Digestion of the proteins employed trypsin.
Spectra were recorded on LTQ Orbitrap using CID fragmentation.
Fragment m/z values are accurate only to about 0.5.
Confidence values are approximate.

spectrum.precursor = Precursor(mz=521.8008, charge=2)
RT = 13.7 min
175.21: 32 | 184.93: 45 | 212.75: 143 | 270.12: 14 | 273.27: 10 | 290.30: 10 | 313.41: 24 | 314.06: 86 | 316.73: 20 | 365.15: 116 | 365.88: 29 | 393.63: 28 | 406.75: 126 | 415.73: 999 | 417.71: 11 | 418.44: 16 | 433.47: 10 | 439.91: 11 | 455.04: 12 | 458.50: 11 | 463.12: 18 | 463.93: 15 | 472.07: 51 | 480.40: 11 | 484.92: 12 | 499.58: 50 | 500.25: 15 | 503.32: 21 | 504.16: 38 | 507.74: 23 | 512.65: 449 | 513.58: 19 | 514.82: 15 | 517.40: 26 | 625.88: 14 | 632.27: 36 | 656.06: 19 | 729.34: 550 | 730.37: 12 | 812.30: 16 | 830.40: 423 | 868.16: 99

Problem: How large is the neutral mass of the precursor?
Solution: Taking the proton mass 1.00728 off the m/z and then multiplying by 2 gives 1041.587 Da.

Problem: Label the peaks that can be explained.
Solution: 175.21 = y1 +R; 517.40 = y4 +VKD; 632.27 = y5 +D; 316.73 = y5^2+; 729.34 = y6 +P; 365.15 = y6^2+; 830.40 = y7 +T; 415.73 = y7^2+; 472.07 = y8^2+ +I; 314.06 = b3 +VIT; 868.16 = b8; 406.75 = y7-18^2+; 184.93 = a2; 512.65 = precursor-18^2+; 730.37 = y6 isotope

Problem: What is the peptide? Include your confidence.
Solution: VITPDVKDR (99%)

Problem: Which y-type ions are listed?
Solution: y1, y4, y5, y6, y7 and y8.